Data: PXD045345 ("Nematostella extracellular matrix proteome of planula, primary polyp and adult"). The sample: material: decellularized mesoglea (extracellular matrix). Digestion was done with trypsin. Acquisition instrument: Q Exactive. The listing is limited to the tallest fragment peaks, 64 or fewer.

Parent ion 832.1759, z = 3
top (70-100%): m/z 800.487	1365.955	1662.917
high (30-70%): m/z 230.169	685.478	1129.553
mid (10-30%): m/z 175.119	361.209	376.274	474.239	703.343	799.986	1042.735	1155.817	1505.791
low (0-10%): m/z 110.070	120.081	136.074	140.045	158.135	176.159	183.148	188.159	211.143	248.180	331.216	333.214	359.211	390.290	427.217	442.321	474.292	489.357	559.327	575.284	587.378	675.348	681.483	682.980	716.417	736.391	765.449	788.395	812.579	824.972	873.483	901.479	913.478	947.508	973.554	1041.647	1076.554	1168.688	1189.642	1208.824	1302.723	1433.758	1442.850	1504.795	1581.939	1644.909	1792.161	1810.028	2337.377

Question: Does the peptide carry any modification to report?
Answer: Yes. On the peptide: a TMT 6/10/11-plex tag on the N-terminus, a TMT 6/10/11-plex tag on K12 and a TMT 6/10/11-plex tag on K16.

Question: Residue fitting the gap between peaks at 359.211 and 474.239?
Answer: The gap comes to 115.028. The residue that fits is aspartate (D), residue mass 115.027.

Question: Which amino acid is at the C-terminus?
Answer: The residue is lysine (K).

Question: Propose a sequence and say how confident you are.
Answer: (tmt)-EDTQPLTDPIIK(tmt)PVLK(tmt) [99%]

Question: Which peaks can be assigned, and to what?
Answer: 376.274 y1 +K(tmt) | 489.357 y2 +L | 685.478 y4 +PV | 1042.735 y5 +K(tmt) | 1155.817 y6 +I | 1365.955 y8 +PI | 1792.161 y12 | 359.211 b1 +(tmt)-E | 474.239 b2 +D | 575.284 b3 +T | 703.343 b4 +Q | 913.478 b6 +PL | 1129.553 b8 +TD | 1810.028 b12 | 331.216 a1 | 675.348 a4 | 427.217 internal PLTD | 681.483 internal PIIK(tmt) | 230.169 intact tag

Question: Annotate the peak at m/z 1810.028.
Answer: The peak at m/z 1810.028 comes from b12, that is, the first 12 residues (EDTQPLTDPIIK), charge 1+.

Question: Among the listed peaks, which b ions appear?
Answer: b1, b2, b3, b4, b6, b8 and b12.

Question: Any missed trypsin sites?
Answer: There are none.

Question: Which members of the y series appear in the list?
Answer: y1, y2, y4, y5, y6, y8 and y12.